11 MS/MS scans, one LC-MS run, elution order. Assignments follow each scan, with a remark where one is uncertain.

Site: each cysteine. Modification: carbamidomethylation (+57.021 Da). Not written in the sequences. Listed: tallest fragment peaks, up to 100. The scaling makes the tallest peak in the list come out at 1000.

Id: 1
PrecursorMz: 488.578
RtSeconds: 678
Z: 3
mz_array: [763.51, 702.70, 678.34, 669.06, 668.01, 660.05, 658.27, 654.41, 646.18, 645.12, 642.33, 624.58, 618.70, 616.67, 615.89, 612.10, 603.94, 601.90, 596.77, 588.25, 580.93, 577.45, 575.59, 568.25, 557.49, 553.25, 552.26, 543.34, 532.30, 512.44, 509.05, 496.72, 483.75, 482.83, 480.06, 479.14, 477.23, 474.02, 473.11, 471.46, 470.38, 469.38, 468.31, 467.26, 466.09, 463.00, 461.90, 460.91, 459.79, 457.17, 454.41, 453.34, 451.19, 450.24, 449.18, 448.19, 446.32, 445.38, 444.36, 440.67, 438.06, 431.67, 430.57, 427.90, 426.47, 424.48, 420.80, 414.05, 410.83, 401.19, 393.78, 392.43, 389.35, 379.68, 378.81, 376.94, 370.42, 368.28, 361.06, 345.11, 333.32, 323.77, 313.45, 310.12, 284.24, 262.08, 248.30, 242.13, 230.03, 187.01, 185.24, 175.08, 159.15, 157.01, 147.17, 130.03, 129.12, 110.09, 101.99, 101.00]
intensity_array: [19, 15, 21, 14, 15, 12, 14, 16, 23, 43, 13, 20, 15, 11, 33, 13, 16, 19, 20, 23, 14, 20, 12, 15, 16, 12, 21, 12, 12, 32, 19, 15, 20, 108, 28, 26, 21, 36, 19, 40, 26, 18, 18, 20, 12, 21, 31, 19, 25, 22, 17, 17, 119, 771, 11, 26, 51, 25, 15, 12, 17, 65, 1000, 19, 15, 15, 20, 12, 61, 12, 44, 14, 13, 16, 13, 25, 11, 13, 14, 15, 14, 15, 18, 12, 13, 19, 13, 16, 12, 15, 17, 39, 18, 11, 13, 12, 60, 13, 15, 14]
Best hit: no reliable match
Neutral mass: 1462.712 Da

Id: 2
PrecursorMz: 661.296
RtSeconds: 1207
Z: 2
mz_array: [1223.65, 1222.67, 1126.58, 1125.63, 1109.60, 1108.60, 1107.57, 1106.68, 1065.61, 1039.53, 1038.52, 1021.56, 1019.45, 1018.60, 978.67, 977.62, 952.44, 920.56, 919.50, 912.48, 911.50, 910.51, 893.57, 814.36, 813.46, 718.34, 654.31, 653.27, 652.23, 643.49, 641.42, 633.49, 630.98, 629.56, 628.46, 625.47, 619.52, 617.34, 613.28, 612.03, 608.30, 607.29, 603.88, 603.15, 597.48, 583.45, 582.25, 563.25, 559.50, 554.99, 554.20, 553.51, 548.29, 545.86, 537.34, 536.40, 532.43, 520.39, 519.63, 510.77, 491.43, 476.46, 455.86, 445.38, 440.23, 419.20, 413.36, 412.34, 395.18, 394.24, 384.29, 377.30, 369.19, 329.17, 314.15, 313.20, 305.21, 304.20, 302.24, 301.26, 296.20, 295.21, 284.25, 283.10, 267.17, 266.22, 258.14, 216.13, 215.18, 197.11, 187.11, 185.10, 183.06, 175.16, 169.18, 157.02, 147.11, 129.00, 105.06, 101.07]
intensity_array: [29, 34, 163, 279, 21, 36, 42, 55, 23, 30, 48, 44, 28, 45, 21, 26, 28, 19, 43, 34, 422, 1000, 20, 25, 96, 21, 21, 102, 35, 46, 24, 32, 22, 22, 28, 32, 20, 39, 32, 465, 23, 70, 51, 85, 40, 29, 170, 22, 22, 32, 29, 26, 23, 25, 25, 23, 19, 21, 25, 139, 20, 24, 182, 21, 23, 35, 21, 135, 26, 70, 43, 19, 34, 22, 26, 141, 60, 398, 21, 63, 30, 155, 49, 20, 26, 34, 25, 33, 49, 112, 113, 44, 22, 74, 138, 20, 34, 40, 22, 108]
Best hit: VPSQPCAYDER
Confidence in the match: 0.99
Calculated mass: 1320.5769 Da
Intensity explained: 63%
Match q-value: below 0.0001
Neutral mass: 1320.577 Da
Peaks accounted for: y1 (175.16), y2 (304.20), y3 (419.20), y4 (582.25), y5 (653.27), y6 (813.46), y7 (910.51), y7 2+ (455.86), y8 (1038.52), y9 (1125.63), y10 (1222.67), y10 2+ (612.03), b2 (197.11), b3 (284.25), b4 (412.34), b9 (1018.60), y8-H2O 2+ (510.77), b3-H2O (266.22), b4-H2O (394.24), b5-H2O (491.43), a2 (169.18), a4 (384.29), b4 isotope (413.36), y5 isotope (654.31), y6 isotope (814.36), y7 isotope (911.50), b9 isotope (1019.45), y8 isotope (1039.53), y9 isotope (1126.58), y10 isotope (1223.65)

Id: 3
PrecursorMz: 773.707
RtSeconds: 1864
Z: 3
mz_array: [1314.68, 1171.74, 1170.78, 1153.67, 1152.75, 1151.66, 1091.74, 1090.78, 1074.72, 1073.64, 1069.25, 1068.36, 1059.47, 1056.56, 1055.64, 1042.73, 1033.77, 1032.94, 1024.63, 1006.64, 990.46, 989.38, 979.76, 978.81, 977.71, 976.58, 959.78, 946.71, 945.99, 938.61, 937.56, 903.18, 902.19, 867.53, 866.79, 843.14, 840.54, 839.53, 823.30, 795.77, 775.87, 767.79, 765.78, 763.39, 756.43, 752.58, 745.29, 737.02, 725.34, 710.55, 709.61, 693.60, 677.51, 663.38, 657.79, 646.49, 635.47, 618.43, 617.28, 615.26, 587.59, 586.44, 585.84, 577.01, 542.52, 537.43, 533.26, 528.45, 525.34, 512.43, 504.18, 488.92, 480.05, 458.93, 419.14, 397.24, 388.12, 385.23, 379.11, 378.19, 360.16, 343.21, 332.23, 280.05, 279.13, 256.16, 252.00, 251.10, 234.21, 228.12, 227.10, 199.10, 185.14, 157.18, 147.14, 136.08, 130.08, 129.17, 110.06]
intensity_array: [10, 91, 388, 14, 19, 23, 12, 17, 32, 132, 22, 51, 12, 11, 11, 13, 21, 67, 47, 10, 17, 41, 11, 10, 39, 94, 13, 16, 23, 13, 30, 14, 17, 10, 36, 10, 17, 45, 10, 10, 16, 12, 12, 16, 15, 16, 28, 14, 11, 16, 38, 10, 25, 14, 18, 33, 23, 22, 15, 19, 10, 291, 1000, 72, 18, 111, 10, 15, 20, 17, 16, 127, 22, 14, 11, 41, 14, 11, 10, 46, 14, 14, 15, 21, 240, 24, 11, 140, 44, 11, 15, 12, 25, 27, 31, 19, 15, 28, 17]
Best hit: SPASSSASGDSSAHISSSVLTQQK
Confidence in the match: 0.99
Calculated mass: 2318.0986 Da
Intensity explained: 8%
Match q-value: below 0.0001
Neutral mass: 2318.099 Da
Peaks accounted for: y1 (147.14), y17 2+ (866.79), y22 2+ (1068.36), b2 (185.14), b3 (256.16), y10-NH3 (1073.64), a2 (157.18), y10-NH3 isotope (1074.72)

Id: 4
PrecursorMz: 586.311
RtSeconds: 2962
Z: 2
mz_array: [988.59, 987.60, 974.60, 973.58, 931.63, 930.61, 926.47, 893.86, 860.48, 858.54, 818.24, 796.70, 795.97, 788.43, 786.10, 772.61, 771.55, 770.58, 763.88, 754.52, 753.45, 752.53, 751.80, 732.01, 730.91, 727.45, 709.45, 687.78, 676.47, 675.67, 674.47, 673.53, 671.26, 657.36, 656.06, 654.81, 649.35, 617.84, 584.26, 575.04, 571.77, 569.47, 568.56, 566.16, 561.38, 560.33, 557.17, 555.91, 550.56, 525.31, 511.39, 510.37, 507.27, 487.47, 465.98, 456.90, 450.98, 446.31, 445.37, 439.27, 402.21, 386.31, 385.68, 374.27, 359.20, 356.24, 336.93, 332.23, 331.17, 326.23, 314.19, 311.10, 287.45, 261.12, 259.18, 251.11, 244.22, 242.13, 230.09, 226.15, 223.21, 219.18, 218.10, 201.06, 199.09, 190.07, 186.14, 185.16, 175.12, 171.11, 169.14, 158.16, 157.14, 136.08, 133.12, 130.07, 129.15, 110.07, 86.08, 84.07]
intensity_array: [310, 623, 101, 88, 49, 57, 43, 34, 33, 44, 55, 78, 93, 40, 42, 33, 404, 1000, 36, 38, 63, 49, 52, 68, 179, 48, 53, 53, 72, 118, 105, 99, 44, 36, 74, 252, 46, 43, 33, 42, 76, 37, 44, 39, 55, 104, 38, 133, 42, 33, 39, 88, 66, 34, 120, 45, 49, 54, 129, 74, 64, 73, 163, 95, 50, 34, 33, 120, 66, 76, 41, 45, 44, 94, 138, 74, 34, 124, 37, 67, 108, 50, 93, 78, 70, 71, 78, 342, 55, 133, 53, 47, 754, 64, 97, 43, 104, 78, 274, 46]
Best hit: AIGCPLDLANK
Confidence in the match: 0.99
Calculated mass: 1170.6067 Da
Intensity explained: 51%
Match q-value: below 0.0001
Neutral mass: 1170.607 Da
Peaks accounted for: y2 (261.12), y3 (332.23), y4 (445.37), y5 (560.33), y6 (673.53), y7 (770.58), y8 (930.61), y8 2+ (465.98), y9 (987.60), b2 (185.16), b3 (242.13), b4 (402.21), b7 (727.45), y1-H2O (129.15), y2-NH3 (244.22), y7-H2O (752.53), y7-NH3 (753.45), b7-H2O (709.45), a2 (157.14), a4 (374.27), Imm-L/I (86.08), y4 isotope (446.31), y7-NH3 isotope (754.52), y7 isotope (771.55), y9 isotope (988.59)

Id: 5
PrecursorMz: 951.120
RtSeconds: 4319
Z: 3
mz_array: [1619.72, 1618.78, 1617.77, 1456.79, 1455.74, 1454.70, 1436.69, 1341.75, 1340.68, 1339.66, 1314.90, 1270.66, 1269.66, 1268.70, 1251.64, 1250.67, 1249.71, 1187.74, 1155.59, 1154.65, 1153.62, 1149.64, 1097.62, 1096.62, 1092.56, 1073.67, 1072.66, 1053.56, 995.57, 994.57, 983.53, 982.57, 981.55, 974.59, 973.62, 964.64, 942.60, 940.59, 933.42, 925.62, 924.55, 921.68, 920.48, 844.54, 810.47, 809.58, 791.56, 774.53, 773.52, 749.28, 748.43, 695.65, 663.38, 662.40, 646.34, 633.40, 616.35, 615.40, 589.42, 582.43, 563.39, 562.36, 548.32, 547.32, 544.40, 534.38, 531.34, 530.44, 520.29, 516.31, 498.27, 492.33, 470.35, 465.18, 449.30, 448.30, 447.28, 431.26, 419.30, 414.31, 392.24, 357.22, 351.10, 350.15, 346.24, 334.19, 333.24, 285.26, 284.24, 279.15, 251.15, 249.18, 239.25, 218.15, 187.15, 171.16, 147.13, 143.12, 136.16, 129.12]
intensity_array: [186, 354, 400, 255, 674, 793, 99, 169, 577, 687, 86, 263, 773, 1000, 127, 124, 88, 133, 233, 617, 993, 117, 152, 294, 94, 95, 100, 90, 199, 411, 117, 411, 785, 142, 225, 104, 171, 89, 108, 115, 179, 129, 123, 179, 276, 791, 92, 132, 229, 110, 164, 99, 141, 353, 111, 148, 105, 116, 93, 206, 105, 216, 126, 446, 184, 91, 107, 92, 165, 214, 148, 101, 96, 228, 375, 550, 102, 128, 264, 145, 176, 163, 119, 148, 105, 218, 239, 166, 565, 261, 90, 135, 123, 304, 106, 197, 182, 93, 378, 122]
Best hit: RAWPAPDEAPSASAEQDVEAGADALAQK
Confidence in the match: 0.90
Calculated mass: 2850.3420 Da
Intensity explained: 13%
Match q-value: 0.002
Neutral mass: 2850.338 Da
Peaks accounted for: y1 (147.13), y3 (346.24), y5 (530.44), y8 (773.52), y9 (844.54), y10 (973.62), y11 (1072.66), y12 (1187.74), b3 (414.31), b5 (582.43), b9 (994.57), b12 (1249.71), b6-NH3 (662.40), a1 or y1-H2O (129.12), b6-NH3 isotope (663.38), y8 isotope (774.53), y10 isotope (974.59), b9 isotope (995.57)

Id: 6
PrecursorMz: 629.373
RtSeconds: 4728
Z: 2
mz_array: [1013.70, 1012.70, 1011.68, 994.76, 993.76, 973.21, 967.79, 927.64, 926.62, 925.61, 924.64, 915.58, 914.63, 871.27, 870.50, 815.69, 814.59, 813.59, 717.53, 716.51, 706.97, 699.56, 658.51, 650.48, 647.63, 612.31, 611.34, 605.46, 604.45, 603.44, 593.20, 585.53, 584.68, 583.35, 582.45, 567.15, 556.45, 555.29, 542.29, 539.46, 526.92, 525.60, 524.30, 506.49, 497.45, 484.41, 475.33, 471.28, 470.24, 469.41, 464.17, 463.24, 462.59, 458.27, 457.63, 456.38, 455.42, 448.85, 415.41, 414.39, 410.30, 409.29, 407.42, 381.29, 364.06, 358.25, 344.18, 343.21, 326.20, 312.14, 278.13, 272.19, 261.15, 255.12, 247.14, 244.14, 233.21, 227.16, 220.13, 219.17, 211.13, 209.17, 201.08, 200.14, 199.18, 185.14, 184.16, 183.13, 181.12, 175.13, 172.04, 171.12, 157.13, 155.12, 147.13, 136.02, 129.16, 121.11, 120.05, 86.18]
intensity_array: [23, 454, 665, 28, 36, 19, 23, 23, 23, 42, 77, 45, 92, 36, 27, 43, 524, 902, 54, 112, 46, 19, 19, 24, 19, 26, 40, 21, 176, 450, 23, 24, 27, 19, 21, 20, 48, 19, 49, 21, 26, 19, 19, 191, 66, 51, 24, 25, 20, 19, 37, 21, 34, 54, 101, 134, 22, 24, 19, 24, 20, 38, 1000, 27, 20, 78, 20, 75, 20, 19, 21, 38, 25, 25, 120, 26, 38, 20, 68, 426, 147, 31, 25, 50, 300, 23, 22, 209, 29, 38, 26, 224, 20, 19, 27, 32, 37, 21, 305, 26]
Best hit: FVPTPIFIAPR
Confidence in the match: 0.99
Calculated mass: 1256.7281 Da
Intensity explained: 61%
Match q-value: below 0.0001
Neutral mass: 1256.731 Da
Peaks accounted for: y1 (175.13), y2 (272.19), y3 (343.21), y4 (456.38), y5 (603.44), y6 (716.51), y7 (813.59), y7 2+ (407.42), y8 (914.63), y9 (1011.68), y9 2+ (506.49), b2 (247.14), b5 (542.29), y1-H2O (157.13), a2 (219.17), Imm-L/I (86.18), y5 isotope (604.45), y6 isotope (717.53), y7 isotope (814.59), y9 isotope (1012.70)

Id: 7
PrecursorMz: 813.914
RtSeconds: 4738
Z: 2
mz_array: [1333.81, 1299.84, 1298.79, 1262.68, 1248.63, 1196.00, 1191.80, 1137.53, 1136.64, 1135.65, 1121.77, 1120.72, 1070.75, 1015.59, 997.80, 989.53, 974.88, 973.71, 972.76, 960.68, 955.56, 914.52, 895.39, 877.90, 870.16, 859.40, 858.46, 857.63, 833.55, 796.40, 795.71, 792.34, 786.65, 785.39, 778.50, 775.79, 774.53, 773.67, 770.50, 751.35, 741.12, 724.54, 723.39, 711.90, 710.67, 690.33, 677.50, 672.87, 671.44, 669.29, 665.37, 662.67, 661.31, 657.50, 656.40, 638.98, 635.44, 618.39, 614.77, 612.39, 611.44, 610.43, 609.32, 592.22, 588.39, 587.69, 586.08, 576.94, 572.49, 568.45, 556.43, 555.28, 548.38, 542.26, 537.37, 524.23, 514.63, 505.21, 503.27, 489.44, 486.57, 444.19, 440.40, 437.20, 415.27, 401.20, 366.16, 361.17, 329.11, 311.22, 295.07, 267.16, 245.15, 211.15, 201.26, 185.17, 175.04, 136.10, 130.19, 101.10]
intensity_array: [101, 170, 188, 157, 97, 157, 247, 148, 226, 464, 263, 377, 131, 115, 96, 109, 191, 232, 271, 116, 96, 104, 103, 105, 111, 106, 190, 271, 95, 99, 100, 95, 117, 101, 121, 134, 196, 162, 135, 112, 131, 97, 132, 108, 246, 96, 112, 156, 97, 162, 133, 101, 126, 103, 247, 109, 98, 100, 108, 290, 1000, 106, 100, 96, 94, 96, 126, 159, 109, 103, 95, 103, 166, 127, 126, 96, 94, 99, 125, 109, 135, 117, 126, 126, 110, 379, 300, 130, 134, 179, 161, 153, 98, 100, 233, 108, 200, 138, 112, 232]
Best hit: LSQYYDFVPIPER
Confidence in the match: 0.99
Calculated mass: 1625.8090 Da
Intensity explained: 29%
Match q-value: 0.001
Neutral mass: 1625.813 Da
Peaks accounted for: y3 (401.20), y5 (611.44), y6 (710.67), y7 (857.63), y8 (972.76), y9 (1135.65), y9 2+ (568.45), y10 (1298.79), b2 (201.26), b6 (770.50), b3-H2O (311.22), Imm-Y (136.10), y5 isotope (612.39), y7 isotope (858.46), y9 isotope (1136.64), y10 isotope (1299.84)

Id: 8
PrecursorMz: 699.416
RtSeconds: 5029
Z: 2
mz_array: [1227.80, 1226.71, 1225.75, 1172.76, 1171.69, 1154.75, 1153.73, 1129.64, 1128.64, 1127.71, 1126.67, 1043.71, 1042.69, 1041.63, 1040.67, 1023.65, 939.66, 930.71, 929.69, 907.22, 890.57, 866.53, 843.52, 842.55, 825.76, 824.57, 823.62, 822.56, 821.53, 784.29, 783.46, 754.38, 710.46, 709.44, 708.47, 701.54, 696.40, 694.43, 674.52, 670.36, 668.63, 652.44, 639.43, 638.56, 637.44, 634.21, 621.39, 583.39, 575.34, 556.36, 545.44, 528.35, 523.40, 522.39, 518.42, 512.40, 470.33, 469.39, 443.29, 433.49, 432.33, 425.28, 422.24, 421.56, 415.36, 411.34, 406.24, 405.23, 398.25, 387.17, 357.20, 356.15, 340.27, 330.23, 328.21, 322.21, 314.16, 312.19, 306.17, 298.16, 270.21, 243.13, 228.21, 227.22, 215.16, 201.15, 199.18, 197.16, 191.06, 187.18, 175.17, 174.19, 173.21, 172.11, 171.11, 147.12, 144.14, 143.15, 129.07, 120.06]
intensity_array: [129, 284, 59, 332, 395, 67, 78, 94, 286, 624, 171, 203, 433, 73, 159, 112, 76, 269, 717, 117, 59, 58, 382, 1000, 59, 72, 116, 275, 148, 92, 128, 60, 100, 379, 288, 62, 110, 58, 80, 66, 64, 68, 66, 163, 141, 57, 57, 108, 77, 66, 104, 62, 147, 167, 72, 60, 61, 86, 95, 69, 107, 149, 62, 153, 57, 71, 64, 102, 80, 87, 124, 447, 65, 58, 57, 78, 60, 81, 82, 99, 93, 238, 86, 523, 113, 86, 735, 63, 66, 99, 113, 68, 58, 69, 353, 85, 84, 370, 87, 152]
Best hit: LLELSPAELTALK
Confidence in the match: 0.99
Calculated mass: 1396.8177 Da
Intensity explained: 41%
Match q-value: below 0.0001
Neutral mass: 1396.817 Da
Peaks accounted for: y1 (147.12), y4 (432.33), y5 (545.44), y6 (674.52), y8 (842.55), y9 (929.69), y10 (1042.69), y11 (1171.69), b2 (227.22), b3 (356.15), b4 (469.39), b5 (556.36), y1-H2O (129.07), y3-NH3 (314.16), y4-NH3 (415.36), y11-H2O (1153.73), a2 (199.18), a3 (328.21), b3 isotope (357.20), y8 isotope (843.52), y9 isotope (930.71), y10 isotope (1043.71), y11 isotope (1172.76)

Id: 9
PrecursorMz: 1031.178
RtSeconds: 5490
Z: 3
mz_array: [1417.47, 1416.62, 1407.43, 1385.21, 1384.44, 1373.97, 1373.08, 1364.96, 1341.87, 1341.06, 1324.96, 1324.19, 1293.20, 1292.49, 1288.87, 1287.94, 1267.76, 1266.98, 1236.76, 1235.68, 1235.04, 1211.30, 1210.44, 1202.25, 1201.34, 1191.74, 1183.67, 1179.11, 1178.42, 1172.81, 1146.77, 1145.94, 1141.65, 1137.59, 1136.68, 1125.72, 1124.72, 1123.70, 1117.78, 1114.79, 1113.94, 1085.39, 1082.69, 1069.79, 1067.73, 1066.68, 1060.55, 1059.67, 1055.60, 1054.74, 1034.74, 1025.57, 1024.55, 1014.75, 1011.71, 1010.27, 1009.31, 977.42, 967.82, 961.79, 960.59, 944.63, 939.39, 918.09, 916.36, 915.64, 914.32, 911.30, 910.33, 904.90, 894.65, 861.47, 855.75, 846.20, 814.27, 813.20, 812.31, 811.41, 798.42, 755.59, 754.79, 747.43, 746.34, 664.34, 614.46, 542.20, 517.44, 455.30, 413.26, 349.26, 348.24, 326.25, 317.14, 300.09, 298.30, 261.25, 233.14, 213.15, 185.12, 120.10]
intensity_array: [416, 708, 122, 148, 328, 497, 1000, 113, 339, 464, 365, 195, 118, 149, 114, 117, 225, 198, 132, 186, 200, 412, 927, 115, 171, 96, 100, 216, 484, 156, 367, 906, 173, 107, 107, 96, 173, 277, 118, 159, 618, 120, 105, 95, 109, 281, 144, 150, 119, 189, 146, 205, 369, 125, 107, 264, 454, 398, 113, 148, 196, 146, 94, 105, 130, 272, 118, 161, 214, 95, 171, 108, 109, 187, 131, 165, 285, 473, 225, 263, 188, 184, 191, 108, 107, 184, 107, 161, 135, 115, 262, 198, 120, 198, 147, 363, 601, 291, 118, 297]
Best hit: FLSPDIEGTDGRLPNQDIVNVFM[+15.9949]AEAAR
Confidence in the match: 0.99
Calculated mass: 3090.5080 Da
Intensity explained: 38%
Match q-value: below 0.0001
Neutral mass: 3090.512 Da
Peaks accounted for: y3 (317.14), y5 (517.44), y6 (664.34), y7 (811.41), y8 (910.33), y9 (1024.55), y10 (1123.70), y15 2+ (846.20), y18 2+ (1009.31), y19 2+ (1066.68), y21 2+ (1145.94), y22 2+ (1210.44), y23 2+ (1266.98), y25 2+ (1373.08), y26 2+ (1416.62), b2 (261.25), b3 (348.24), b9 (960.59), b19 2+ (1034.74), a2 (233.14), Imm-F (120.10), y7 isotope (812.31), y9 isotope (1025.57), y10 isotope (1124.72)

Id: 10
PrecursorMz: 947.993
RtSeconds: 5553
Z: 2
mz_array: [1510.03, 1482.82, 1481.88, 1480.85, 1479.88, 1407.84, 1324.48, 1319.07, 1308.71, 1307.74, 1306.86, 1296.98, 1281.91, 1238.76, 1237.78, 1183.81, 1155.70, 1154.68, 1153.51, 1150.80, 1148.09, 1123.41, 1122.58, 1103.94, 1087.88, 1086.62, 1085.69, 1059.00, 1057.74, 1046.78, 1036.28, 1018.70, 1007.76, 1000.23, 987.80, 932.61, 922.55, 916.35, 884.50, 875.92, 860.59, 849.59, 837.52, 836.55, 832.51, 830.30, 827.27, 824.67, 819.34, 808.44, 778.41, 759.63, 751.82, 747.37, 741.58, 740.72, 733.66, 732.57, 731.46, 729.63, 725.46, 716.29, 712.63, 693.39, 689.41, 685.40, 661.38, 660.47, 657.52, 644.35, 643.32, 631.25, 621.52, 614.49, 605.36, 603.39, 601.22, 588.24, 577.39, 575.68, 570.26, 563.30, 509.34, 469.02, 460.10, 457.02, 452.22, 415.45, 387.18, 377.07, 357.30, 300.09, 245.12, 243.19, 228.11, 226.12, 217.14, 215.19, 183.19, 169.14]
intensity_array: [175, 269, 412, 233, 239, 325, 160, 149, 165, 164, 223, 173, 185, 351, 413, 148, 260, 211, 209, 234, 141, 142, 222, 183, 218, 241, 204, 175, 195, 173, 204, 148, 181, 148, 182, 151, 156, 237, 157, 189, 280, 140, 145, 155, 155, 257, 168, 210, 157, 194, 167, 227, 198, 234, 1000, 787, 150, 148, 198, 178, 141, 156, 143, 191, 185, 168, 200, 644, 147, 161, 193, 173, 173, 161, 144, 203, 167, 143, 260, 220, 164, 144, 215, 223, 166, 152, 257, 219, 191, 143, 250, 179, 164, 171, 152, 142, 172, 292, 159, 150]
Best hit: IEGSTGIDDFTVGPFLVK
Confidence in the match: 0.90
Calculated mass: 1893.9724 Da
Intensity explained: 24%
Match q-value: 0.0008
Neutral mass: 1893.971 Da
Peaks accounted for: y5 (603.39), y6 (660.47), y7 (759.63), y8 (860.59), y9 (1007.76), y10 (1122.58), y11 (1237.78), y13 (1407.84), b2 (243.19), b3 (300.09), b4 (387.18), y7-H2O (741.58), a2 (215.19), y6 isotope (661.38), y10 isotope (1123.41), y11 isotope (1238.76)

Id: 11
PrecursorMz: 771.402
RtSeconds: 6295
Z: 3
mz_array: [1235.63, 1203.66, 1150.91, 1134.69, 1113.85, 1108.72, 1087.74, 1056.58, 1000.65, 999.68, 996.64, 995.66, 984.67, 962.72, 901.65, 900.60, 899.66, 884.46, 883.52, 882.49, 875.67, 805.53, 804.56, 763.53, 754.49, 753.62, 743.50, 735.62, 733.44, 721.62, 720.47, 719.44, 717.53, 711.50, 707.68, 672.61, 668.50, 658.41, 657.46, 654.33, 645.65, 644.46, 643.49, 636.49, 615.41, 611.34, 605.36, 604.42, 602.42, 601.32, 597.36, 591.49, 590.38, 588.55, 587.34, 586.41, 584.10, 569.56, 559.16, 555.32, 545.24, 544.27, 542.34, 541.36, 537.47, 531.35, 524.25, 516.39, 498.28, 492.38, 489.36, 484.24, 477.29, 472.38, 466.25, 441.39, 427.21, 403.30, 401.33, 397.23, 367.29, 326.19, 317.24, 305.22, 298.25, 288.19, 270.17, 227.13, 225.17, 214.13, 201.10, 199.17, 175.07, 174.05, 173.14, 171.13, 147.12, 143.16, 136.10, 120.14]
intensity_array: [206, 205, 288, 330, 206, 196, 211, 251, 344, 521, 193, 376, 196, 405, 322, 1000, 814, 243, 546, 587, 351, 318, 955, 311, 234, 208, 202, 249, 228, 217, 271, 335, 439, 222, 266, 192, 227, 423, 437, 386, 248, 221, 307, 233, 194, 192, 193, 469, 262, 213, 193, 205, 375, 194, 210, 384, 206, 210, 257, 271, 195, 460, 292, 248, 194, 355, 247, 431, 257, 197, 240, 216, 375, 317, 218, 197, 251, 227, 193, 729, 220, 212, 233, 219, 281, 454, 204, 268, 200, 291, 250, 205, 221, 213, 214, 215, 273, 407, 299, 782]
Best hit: VNPIDFENAEGNLELANALLR
Confidence in the match: 0.90
Calculated mass: 2311.1808 Da
Intensity explained: 14%
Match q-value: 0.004
Neutral mass: 2311.184 Da
Peaks accounted for: y1 (175.07), y2 (288.19), y3 (401.33), y4 (472.38), y5 (586.41), y6 (657.46), y8 (899.66), b2 (214.13), b13 2+ (707.68), y2-H2O or b5 2+ (270.17), Imm-F (120.14)

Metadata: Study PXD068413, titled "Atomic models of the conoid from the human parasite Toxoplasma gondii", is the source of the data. Sampled organism(s): Toxoplasma gondii. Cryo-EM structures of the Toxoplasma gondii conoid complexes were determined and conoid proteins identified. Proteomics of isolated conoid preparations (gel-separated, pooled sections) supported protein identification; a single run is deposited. Proteolysis: trypsin. The measurements were made on Orbitrap Eclipse. Expect fragment mass errors of up to 0.5 m/z.